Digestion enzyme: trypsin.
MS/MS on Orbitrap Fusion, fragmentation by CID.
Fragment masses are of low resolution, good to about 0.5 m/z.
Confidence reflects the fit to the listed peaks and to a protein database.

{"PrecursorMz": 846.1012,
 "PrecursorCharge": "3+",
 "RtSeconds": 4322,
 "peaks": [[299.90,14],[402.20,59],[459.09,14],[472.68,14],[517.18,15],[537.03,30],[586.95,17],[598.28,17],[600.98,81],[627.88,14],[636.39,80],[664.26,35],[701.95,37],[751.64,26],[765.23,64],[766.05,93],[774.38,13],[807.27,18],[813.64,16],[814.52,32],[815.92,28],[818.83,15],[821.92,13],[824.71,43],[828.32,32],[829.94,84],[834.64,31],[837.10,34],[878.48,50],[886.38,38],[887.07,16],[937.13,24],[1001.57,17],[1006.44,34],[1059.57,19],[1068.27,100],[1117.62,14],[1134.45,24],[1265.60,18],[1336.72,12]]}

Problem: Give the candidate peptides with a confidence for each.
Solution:
#1 [TMT6plex]-RPDFAQQQAMQQLTFDGK[Acetyl]R, probability 99%

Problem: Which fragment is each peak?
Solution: b3(2+) 299.90, y3 402.20, b6(2+) 472.68, y4 517.18, b7(2+) 537.03, b3 598.28, b8(2+) 600.98, b9(2+) 636.39, y5 664.26, b10(2+) 701.95, y6 765.23, b11(2+) 766.05, b12(2+) 829.94, y7 878.48, b13(2+) 886.38, b14(2+) 937.13, b15-H2O(2+) 1001.57, y8 1006.44, b16(2+) 1068.27, y9 1134.45, y10 1265.60, y11 1336.72

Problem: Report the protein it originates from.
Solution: pre-mRNA 3' end processing protein WDR33 (WDR33, Q9C0J8), residues 29 to 47.

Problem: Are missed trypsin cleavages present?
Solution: No.

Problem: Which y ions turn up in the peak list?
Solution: y3, y4, y5, y6, y7, y8, y9, y10 and y11.